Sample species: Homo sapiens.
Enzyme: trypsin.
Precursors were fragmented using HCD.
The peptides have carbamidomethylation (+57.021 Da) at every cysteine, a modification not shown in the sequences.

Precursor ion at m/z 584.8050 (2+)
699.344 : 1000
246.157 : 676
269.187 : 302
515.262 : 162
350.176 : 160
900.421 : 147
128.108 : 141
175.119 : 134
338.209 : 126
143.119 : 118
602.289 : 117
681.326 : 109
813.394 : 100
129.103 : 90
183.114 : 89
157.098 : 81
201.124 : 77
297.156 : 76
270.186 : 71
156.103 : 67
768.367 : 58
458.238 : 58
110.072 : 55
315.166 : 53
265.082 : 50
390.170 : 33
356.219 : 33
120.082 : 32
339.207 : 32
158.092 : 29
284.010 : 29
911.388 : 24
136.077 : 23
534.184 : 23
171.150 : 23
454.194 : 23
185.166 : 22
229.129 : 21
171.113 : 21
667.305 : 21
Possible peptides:
- [Acetyl]-ILSNPSGPDAR [0.99]
Intensity explained: 80%; Cleavages seen: 9 of 10; Species: Homo sapiens; Observed mass: 1167.595 Da
Matched peaks:
a1+: 128.108
b1+: 156.103
y1-NH3+: 158.092
y1+: 175.119
internal LS-H2O: 183.114
internal LS: 201.124
y2-NH3+: 229.129
y2+: 246.157
b2+: 269.187
internal LSN-H2O: 297.156
internal LSN: 315.166
b3-H2O+: 338.209
y7++: 350.176
b3+: 356.219
internal PSGPD: 454.194
y4+: 458.238
y5+: 515.262
y6+: 602.289
y7+: 699.344
y8+: 813.394
y9+: 900.421